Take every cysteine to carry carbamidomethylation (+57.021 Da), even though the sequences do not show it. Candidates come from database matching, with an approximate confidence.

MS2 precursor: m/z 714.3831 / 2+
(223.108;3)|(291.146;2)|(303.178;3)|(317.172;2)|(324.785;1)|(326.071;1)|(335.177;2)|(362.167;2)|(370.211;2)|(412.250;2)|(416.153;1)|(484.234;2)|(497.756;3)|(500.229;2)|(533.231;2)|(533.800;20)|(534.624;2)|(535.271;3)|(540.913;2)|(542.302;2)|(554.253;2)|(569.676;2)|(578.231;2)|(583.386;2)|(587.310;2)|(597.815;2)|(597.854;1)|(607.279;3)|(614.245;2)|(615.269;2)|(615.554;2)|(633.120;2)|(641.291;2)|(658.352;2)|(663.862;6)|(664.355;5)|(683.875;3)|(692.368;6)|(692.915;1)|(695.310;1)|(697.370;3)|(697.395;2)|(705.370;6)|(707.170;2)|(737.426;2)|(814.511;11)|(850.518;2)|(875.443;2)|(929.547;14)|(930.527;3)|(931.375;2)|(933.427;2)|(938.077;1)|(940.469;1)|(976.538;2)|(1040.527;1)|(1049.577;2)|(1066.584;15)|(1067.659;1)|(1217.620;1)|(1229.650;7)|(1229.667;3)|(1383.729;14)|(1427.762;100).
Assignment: TPYHDVNIVTIR [99%]
Formula: C64H102N18O19; Monoisotopic mass: 1426.7569 Da; Error: -3.7 ppm; Bond coverage: 6 of 11; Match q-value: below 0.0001; Protein match: Isocitrate dehydrogenase [NAD] subunit alpha, mitochondrial (IDH3A, P41563); Residues: 135-146; Precursor neutral mass: 1426.752 Da; Stretches of unproven order: V6-I8, V9-R12
Peak identities: {"814.511": "y(7)", "929.547": "y(8) +D", "1066.584": "y(9) +H", "533.800": "y(9) 2+", "1229.667": "y(10) +Y", "663.862": "y(11) 2+ +P", "362.167": "b(3) +TPY", "614.245": "b(5) +HD", "940.469": "b(8) +VNI", "583.386": "y(5)-H2O", "1049.577": "y(9)-NH3", "695.310": "b(6)-H2O", "705.370": "prec-H2O 2+", "1427.762": "prec", "416.153": "int(YHD)"}

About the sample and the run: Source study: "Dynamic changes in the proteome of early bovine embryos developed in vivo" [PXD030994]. Sample organism: Bos taurus. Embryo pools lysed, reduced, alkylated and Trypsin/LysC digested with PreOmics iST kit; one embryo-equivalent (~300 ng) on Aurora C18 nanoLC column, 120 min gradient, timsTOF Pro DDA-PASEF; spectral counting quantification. Recorded for this sample: strain: Holstein (donor dams); material: pooled embryos; setting: developed in vivo; time: blastocyst. Cleavage enzyme: trypsin. Run on timsTOF Pro.